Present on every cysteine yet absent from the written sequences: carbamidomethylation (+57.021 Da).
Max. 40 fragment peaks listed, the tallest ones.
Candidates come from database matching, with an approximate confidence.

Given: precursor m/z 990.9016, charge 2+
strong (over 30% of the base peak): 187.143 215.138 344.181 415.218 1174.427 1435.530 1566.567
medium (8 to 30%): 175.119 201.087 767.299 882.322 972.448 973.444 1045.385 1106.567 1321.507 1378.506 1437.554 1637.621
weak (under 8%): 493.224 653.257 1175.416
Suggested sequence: TLEAMGGFEYDNCCWK (99%)
PTMs: only the fixed ones; Formula: C85H121N21O28S3; Theoretical neutral mass: 1979.7852 Da; Mass error: +1.7 ppm; Measured neutral mass: 1979.789 Da; Order not shown by the fragments: T1-L2, C14-K16
Ion assignments: 1435.53 [y11], 187.14 [a2], 215.14 [b2], 344.18 [b3], 415.22 [b4], 1174.43 [y8], 1566.57 [y12], 1045.39 [y7], 1378.51 [y10], 767.30 [y5], 882.32 [y6], 1637.62 [y13], 201.09 [int. EA], 1321.51 [y9], 493.22 [y3], 653.26 [y4]

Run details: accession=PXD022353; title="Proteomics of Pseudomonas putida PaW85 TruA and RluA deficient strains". The sample was prepared from Pseudomonas putida KT2440. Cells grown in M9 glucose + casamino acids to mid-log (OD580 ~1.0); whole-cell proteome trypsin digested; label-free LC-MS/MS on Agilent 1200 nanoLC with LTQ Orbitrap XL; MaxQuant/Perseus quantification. The sample: strain: PaW85 (KT2440 isogenic); material: whole cells; genotype: rluA deletion; medium: M9 glucose + casamino acids; time: mid-log phase. Proteins were digested with trypsin. Instrument of acquisition: LTQ Orbitrap XL.